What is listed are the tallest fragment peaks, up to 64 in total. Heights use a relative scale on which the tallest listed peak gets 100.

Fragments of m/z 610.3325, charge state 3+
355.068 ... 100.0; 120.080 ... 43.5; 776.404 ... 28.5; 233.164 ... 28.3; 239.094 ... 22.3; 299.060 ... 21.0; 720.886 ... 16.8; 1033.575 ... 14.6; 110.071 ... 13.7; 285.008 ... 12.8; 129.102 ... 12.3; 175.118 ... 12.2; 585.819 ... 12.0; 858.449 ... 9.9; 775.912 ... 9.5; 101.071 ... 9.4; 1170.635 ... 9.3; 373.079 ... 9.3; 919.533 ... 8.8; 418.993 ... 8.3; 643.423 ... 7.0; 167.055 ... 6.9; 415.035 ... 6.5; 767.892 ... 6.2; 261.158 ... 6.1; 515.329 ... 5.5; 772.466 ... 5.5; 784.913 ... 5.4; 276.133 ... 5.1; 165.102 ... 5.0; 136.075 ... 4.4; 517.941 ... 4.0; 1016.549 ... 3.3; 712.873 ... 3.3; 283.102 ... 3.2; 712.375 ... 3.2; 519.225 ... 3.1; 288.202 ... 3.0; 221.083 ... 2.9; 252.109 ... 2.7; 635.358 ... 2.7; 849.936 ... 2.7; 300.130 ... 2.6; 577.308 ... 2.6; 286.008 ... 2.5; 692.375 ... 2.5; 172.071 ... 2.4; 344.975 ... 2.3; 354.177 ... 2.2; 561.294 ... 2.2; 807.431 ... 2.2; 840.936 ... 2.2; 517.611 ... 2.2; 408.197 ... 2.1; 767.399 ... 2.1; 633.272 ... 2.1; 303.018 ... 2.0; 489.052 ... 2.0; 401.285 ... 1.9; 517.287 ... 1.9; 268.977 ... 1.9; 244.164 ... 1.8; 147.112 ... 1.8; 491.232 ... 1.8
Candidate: IFQGNVHNFEKNLLR, probability 0.99
Molecular formula: C83H129N25O22
Precursor error: +0.7 ppm
Explained intensity: 53%
Source protein: U5 small nuclear ribonucleoprotein 40 kDa protein (SNRNP40, Q96DI7)
Location: 276-290
Species: Homo sapiens
Measured neutral mass: 1827.976 Da
Peak assignments: 120.080 is F immonium; 776.404 is y13-NH3(2+); 233.164 is a2; 720.886 is y12(2+); 1033.575 is y8; 110.071 is H immonium; 175.118 is y1; 585.819 is y9(2+); 858.449 is y14(2+); 775.912 is y13-H2O(2+); 101.071 is Q immonium; 1170.635 is y9; 919.533 is y7; 643.423 is y5; 261.158 is b2; 515.329 is y4; 772.466 is y6; 784.913 is y13(2+); 276.133 is int FQ; 1016.549 is y8-NH3; 712.873 is y12-NH3(2+) 13C; 712.375 is y12-NH3(2+); 288.202 is y2; 252.109 is int HN; 635.358 is y10(2+); 849.936 is y14-NH3(2+); 300.130 is int QGN; 577.308 is y9-NH3(2+); 692.375 is y11(2+); 172.071 is int GN; 408.197 is int GNVH; 401.285 is y3; 517.287 is y8(2+)

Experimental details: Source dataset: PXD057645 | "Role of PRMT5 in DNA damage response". The sample was taken from Homo sapiens. The digest was prepared with trypsin. Tandem mass spectra were obtained on Orbitrap Exploris 240 by means of HCD fragmentation.